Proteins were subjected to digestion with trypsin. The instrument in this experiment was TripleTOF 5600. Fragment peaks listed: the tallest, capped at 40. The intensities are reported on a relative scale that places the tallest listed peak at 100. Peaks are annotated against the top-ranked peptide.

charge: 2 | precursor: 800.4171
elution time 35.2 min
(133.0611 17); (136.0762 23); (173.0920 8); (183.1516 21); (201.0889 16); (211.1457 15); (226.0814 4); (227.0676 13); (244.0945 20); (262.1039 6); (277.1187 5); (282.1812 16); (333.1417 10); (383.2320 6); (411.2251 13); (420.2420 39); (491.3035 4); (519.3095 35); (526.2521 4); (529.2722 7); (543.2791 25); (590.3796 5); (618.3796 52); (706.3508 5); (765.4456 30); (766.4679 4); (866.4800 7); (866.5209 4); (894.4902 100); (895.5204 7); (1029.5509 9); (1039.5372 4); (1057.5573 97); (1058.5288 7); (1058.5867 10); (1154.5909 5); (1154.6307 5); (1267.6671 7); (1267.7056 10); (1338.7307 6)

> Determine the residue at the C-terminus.
Asparagine [N].

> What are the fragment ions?
133.0611 [y1] | 262.1039 [y2] | 333.1417 [y3] | 543.2791 [y5] | 706.3508 [y6] | 420.2420 [b1] | 519.3095 [b2] | 618.3796 [b3] | 765.4456 [b4] | 894.4902 [b5] | 1057.5573 [b6] | 1338.7307 [b9] | 244.0945 [y2-H2O] | 526.2521 [y5-NH3] | 1039.5372 [b6-H2O] | 590.3796 [a3] | 173.0920 [int AE-CO] | 183.1516 [int PI-CO] | 201.0889 [int AE] | 211.1457 [int PI] | 277.1187 [int FE] | 282.1812 [int PIA] | 411.2251 [int PIAE] | 136.0762 [Y immonium]

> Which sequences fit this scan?
[+304.2054]-DVVFEYPIAEN [firm]

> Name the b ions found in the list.
b1, b2, b3, b4, b5, b6 and b9.

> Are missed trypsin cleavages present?
No missed cleavages.

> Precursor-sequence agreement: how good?
The m/z calculates to 800.4140, so the error is +3.8 ppm.